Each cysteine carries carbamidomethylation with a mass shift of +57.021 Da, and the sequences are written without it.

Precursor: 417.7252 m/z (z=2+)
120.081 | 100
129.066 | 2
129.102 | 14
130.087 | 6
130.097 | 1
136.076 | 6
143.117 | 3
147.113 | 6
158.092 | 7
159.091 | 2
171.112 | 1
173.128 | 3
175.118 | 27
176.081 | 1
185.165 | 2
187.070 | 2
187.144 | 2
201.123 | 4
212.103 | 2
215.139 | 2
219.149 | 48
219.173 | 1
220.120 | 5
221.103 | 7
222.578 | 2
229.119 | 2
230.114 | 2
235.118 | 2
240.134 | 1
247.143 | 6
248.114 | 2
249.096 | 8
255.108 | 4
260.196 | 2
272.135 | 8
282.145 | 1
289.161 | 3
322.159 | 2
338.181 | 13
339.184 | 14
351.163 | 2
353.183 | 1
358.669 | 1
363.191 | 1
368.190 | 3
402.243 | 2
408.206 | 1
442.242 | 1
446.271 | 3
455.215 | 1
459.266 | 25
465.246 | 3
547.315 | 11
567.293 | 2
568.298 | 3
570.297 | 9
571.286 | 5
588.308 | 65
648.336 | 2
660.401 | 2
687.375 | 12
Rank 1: FVEGLNR [99%]
Modifications: none | Theoretical neutral mass: 833.4396 Da | Error: -4.4 ppm | Bond coverage: 6 of 6 | From protein: GATOR1 complex protein DEPDC5 (Depdc5, P61460) | Protein's organism: Mus musculus | Neutral mass: 833.436 Da
Interpreted peaks: 120.081 -> imm(F), 588.308 -> y5, 219.149 -> a2, 175.118 -> y1, 459.266 -> y4, 687.375 -> y6, 570.297 -> y5-H2O, 272.135 -> y2-NH3, 158.092 -> y1-NH3, 247.143 -> b2, 571.286 -> y5-NH3, 201.123 -> int. VE-CO, 289.161 -> y2, 143.117 -> int. GL-CO, 229.119 -> int. VE, 402.243 -> y3, 187.070 -> int. EG, 171.112 -> int. GL, 442.242 -> y4-NH3

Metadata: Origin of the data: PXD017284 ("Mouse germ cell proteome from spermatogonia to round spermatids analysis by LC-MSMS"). The sample is from Mus musculus. Sample conditions: material: male germ cells; fraction: fraction 3. The proteins had been digested by trypsin. Which instrument and fragmentation? Q Exactive HF and HCD.